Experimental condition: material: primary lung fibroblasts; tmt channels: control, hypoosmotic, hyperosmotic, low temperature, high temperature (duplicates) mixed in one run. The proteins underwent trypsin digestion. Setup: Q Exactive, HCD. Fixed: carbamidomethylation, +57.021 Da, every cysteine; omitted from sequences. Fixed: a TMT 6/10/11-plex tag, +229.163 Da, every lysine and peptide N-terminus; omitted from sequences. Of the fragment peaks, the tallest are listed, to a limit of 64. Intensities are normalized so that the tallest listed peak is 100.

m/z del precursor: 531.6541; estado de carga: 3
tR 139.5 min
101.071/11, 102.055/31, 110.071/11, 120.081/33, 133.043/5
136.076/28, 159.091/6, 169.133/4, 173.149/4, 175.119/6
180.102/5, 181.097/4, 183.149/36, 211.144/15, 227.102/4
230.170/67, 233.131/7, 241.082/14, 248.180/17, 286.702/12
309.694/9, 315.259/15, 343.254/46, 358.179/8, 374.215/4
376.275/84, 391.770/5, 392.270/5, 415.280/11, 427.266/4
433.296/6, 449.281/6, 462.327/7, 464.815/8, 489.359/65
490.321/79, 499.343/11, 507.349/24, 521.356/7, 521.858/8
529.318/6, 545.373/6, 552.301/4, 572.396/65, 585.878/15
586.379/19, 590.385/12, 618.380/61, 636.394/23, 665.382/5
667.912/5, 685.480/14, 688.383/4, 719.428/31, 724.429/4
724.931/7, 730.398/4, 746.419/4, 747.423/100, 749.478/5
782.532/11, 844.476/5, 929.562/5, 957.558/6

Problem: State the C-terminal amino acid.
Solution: Lysine [K].

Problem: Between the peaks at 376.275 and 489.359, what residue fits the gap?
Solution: Gap 113.084: leucine or isoleucine (L/I), residue mass 113.084.

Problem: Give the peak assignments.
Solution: y1 +K (376.28), y2 +L (489.36), y3 +M(ox) (636.39), y4 +L (749.48), b1 +L (343.25), b2 +F (490.32), b3 +Q (618.38), b4 +E (747.42), b5 +P (844.48), b6 +L (957.56), y3-64 (572.40), y4-64 (685.48), y5-64 (782.53), b4-17 (730.40), a1 (315.26), a2 (462.33), a3 (590.39), a4 (719.43), a6 (929.56), internal PL-28 (183.15), internal PL (211.14), internal EP (227.10), internal PLM(ox) (358.18), imm. Q (101.07), imm. E (102.06), imm. F (120.08), tag ion (230.17)

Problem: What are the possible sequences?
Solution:
* LFQEPLM(ox)LK 99%

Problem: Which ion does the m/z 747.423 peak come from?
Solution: The peak at m/z 747.423 comes from b4, that is, the first 4 residues (LFQE), charge 1+.

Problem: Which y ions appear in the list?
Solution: y1, y2, y3 and y4.